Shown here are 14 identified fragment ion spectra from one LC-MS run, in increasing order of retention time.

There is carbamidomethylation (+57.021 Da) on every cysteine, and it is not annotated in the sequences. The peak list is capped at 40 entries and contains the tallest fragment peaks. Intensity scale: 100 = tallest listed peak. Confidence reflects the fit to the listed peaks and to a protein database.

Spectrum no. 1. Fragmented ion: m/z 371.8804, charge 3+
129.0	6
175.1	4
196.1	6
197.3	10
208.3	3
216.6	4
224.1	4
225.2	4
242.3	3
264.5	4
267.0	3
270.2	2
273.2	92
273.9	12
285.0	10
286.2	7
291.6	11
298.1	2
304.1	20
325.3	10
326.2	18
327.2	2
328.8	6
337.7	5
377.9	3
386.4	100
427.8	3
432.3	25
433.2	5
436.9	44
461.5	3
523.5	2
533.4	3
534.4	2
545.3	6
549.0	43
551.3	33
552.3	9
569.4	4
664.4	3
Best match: QLTPEIKER - 0.99
Share of listed intensity explained: 67%; Cleavages seen: 7 of 8; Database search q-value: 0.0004
Peak assignments:
mz,ion
175.1,y1+
224.1,b2-H2O+
242.3,b2+
273.2,y4++
285.0,b5++
291.6,y7+++
304.1,y2+
325.3,b3-H2O+
326.2,b3-NH3+
337.7,y5++
386.4,y6++
432.3,y3+
433.2,y3+ M+1
436.9,y7++
545.3,y4+
569.4,b5+

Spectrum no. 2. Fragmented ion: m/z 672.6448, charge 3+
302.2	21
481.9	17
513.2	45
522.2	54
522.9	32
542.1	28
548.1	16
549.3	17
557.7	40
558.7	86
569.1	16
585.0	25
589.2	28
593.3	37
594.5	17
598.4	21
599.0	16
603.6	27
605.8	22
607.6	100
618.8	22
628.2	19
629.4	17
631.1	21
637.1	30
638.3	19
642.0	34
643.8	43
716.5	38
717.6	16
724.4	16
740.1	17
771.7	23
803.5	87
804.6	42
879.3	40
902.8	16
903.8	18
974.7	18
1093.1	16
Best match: HNGHYGETM(ox)AVSLQVDGGK - 0.90
Share of listed intensity explained: 45%; Cleavages seen: 7 of 18; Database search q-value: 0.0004
Peak assignments:
mz,ion
302.2,y6++
522.2,b9++
557.7,b10++
589.2,y17+++
598.4,b11-H2O++
603.6,y6+
607.6,b11++
642.0,b12-H2O++
716.5,y7+
717.6,y7+ M+1
771.7,b14++
803.5,y8+
804.6,y8+ M+1
902.8,y9+

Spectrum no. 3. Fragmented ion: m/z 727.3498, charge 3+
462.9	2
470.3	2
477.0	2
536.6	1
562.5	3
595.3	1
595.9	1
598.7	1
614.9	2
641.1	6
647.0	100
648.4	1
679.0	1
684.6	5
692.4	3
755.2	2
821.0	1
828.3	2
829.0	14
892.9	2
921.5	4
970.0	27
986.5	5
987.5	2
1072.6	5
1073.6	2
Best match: EIPGKFSVQAHGSCCVFTR - 0.90
Share of listed intensity explained: 56%; Cleavages seen: 5 of 18; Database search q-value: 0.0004
Peak assignments:
mz,ion
562.5,y9++
647.0,y17+++
684.6,y18+++
755.2,y13++
892.9,y15++

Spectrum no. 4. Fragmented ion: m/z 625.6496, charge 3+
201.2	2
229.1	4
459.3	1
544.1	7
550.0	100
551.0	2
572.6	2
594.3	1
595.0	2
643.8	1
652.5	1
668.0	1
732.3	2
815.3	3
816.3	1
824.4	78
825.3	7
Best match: VEPSQFGRDDTALNGIR - 0.90
Share of listed intensity explained: 86%; Cleavages seen: 1 of 16; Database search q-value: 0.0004
Peak assignments:
mz,ion
229.1,b2+
550.0,y15+++
815.3,y15-H2O++
824.4,y15++

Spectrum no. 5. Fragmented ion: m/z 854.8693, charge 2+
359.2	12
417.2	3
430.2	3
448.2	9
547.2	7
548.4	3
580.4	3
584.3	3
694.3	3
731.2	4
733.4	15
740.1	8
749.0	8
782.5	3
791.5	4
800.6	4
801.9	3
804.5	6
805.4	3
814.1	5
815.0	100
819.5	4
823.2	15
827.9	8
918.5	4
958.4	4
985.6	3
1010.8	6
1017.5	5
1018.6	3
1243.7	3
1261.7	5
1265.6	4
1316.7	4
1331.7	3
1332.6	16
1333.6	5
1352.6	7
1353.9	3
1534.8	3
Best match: DQISTM(ox)CYNYEIR - 0.90
Share of listed intensity explained: 15%; Cleavages seen: 8 of 12; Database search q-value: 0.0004
Peak assignments:
mz,ion
417.2,y3+
580.4,y4+
694.3,y5+
733.4,y11++
1017.5,y7+
1018.6,y7+ M+1
1265.6,y9+
1352.6,y10+
1534.8,b12+

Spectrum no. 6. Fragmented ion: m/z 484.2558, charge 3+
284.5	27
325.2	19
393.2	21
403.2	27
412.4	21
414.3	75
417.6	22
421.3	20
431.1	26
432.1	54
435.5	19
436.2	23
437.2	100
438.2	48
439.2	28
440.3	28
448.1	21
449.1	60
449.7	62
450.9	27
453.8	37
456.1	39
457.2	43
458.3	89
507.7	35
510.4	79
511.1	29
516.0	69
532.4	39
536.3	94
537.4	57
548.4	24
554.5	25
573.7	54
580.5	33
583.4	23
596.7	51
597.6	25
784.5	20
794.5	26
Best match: SSSAVPEGSLVYVR - 0.90
Share of listed intensity explained: 31%; Cleavages seen: 4 of 13; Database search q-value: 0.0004
Peak assignments:
mz,ion
325.2,y5++
432.1,b5+
437.2,y3+
458.3,b10++
507.7,b11++
510.4,y9++
536.3,y4+
580.5,b12-H2O++

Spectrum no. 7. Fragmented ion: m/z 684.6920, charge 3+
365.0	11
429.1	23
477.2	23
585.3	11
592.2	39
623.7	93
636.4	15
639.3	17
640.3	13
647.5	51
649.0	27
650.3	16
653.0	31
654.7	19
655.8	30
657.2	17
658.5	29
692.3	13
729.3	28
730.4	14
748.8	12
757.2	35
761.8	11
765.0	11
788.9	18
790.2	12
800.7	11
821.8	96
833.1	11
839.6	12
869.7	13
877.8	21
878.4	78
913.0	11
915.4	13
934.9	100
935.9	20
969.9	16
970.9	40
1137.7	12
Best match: LALLEERIAQWHDQSSR - 0.99
Share of listed intensity explained: 58%; Cleavages seen: 10 of 16; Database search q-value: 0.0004
Peak assignments:
mz,ion
477.2,y4+
592.2,y5+
623.7,y15+++
647.5,y16+++
692.3,y11++
729.3,y6+
730.4,y6+ M+1
757.2,y12++
788.9,b13++
821.8,y13++
878.4,y14++
915.4,y7+
934.9,y15++
969.9,y16++
1137.7,b10+

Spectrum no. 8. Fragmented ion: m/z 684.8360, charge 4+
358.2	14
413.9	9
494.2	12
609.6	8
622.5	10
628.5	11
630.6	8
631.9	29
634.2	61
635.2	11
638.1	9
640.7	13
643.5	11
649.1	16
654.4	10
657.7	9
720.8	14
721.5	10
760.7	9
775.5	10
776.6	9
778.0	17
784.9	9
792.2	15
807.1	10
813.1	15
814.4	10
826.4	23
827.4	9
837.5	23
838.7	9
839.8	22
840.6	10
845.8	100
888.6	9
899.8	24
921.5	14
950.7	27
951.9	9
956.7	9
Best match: TTVVVHVTPSFQGKVCGLCGDFDGR - 0.90
Share of listed intensity explained: 46%; Cleavages seen: 7 of 24; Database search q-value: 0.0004
Peak assignments:
mz,ion
494.2,y4+
634.2,y17+++
720.8,y13++
784.9,y14++
826.4,y7+
827.4,y7+ M+1
837.5,b8+
845.8,y23+++
899.8,b17++
950.7,y17++

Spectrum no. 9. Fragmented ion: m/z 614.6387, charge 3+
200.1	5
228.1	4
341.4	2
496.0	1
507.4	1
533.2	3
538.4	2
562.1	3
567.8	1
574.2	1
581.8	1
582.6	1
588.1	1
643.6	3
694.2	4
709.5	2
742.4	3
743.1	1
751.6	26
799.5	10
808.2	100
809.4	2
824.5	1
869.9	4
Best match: NIIDTYGKIDSDFQGR - 0.99
Share of listed intensity explained: 77%; Cleavages seen: 7 of 15; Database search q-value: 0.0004
Peak assignments:
mz,ion
341.4,b3+
507.4,y4+
562.1,y10++
643.6,y11++
694.2,y12++
751.6,y13++
808.2,y14++
824.5,y7+

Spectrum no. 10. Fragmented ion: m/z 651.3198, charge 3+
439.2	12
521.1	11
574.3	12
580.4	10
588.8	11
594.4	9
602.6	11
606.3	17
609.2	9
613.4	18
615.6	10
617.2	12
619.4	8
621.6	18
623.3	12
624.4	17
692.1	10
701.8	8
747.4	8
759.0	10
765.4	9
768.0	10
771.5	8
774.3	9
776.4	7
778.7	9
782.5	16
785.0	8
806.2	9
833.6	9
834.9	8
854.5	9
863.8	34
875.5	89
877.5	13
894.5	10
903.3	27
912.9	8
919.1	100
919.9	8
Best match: HNPTNTIVYFGRYWSP - 0.90
Share of listed intensity explained: 43%; Cleavages seen: 6 of 15; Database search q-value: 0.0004
Peak assignments:
mz,ion
439.2,b8++
521.1,b9++
594.4,b10++
765.4,y6+
782.5,b13++
875.5,b14++
877.5,b8+
894.5,y7-H2O+
919.1,b15++

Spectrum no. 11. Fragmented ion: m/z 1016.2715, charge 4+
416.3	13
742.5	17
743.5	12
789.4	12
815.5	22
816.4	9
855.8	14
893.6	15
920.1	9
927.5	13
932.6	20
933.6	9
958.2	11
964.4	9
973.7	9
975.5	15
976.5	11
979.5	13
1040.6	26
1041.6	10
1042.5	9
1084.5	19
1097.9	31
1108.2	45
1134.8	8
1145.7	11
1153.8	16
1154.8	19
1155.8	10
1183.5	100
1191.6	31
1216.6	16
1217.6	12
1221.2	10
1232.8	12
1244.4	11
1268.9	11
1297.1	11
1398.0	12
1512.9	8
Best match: SFVASHIANILDSDEVGIEDLKSHVEEALKGNEVPTAK - 0.90
Share of listed intensity explained: 51%; Cleavages seen: 13 of 37; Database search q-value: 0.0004
Peak assignments:
mz,ion
416.3,y4+
742.5,b7+
815.5,y8+
816.4,y8+ M+1
927.5,b9+
975.5,y18++
979.5,b27+++
1040.6,b10+
1041.6,b10+ M+1
1097.9,y20++
1153.8,b11+
1183.5,b33+++
1216.6,b34+++
1221.2,b23++
1268.9,b12+
1297.1,y24++
1398.0,y26++

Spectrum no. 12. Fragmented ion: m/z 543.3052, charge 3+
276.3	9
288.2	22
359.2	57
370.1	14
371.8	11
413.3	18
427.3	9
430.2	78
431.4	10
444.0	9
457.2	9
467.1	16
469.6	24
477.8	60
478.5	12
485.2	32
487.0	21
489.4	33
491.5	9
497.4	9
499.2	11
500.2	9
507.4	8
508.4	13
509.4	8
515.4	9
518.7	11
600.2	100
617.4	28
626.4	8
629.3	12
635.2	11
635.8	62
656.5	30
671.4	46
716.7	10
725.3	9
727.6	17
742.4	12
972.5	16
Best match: QENSAVITELLAALR - 0.99
Share of listed intensity explained: 67%; Cleavages seen: 7 of 14; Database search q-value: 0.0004
Peak assignments:
mz,ion
288.2,y2+
359.2,y3+
371.8,b7++
413.3,y4-NH3+ or b8-H2O++
430.2,y4+
431.4,y4+ M+1
444.0,y8++
477.8,b9-H2O++
487.0,b9++
491.5,y9-H2O++
600.2,b11++
626.4,b12-H2O++
629.3,b6+
635.8,b12++
656.5,y6+
671.4,b13++
727.6,b14++
742.4,b7+
972.5,b9+

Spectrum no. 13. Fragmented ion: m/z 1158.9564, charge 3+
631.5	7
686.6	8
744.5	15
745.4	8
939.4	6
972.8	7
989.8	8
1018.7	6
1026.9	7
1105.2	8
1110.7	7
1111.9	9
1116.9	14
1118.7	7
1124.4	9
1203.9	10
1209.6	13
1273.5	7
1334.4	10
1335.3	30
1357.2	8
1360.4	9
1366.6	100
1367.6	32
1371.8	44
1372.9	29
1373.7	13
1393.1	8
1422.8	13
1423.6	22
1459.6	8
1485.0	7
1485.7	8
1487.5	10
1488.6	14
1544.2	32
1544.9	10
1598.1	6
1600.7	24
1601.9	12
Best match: M(ox)KILELPYASGDLSMLVLLPDEVSGLERIEK - 0.90
Share of listed intensity explained: 53%; Cleavages seen: 6 of 30; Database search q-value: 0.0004
Peak assignments:
mz,ion
631.5,b5+
686.6,y12++
744.5,b6+
745.4,b6+ M+1
939.4,b17++
1357.2,y25-H2O++
1366.6,y25++
1371.8,y12+
1372.9,y12+ M+1
1422.8,y26++
1485.0,y13+
1487.5,y27++
1544.2,y28++ or b28++
1598.1,y14+
1600.7,y29++ or b29++

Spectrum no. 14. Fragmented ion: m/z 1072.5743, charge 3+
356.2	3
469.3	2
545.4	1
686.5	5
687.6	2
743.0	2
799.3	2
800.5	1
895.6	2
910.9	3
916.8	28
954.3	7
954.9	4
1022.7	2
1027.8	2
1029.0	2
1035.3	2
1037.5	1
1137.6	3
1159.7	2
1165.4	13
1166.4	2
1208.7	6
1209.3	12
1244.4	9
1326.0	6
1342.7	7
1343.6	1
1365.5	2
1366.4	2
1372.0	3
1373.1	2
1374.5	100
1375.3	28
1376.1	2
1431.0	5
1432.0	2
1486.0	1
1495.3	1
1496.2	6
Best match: ILELPYASGDLSM(ox)LVLLPDEVSGLERIEK - 0.90
Share of listed intensity explained: 66%; Cleavages seen: 9 of 28; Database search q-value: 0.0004
Peak assignments:
mz,ion
356.2,b3+
469.3,b4+
686.5,y12++
743.0,y13++
916.8,y25+++
954.3,y26+++
1022.7,y18++
1165.4,y21++
1208.7,y22++
1244.4,y23++
1326.0,y24++
1374.5,y25++
1431.0,y26++

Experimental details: In terms of species, the sample is from Gallus gallus. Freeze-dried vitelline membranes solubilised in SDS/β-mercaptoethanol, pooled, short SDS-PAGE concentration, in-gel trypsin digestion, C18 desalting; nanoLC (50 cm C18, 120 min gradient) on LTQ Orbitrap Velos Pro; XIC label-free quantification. Sample details: strain: Lohmann Tradition laying hens; material: egg vitelline membrane; time: 0 days (freshly laid); treatment: none (freshly laid). Digest: trypsin. The experiment used LTQ Orbitrap Velos as its mass spectrometer. Low-resolution MS/MS; allow 0.5 m/z on fragment masses.